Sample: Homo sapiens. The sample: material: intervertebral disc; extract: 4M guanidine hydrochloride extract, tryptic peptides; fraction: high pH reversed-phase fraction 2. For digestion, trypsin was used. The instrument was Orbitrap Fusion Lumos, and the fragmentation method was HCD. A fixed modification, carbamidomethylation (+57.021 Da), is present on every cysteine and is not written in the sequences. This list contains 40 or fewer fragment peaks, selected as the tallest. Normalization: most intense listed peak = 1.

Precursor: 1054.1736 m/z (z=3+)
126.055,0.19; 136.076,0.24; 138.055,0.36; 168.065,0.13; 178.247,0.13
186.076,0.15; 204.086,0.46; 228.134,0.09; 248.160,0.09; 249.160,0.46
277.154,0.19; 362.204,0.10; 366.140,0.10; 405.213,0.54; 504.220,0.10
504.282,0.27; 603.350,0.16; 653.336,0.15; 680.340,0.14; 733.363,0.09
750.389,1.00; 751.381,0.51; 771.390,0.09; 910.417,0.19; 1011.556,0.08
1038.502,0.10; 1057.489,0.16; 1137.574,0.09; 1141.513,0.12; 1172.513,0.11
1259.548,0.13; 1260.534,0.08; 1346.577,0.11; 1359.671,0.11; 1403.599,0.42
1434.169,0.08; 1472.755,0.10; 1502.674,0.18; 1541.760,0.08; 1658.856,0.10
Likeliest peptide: YIQVVYLHN(+0.98)NNISVVGSSDFCPPGHNTK (prob. 40%); or YIQVVYLHNNN(+0.98)ISVVGSSDFCPPGHNTK (prob. 40%); or YIQVVYLHNN(+0.98)NISVVGSSDFCPPGHNTK (prob. 15%)
Same sequence; the site is what is uncertain.
Source protein: Decorin (DCN, P07585) | Residues: 293-320
Identified fragments under the best match:
- y7, 750.389
- b3, 405.213
- a2, 249.160
- y13, 1403.599
- b4, 504.282
- imm Y, 136.076
- b2, 277.154
- y8, 910.417
- y14, 1502.674
- y9, 1057.489
- b5, 603.350
- y6, 653.336
- b11^2, 680.340
- y11, 1259.548
- y21^2, 1141.513
- y10, 1172.513
- b11, 1359.671
- y12, 1346.577
- b14, 1658.856
- y3, 362.204
- b12, 1472.755
- b13-H2O^2, 771.390
- internal-QV, 228.134
- y2, 248.160
- y7-NH3, 733.363
- y26-NH3^2, 1434.169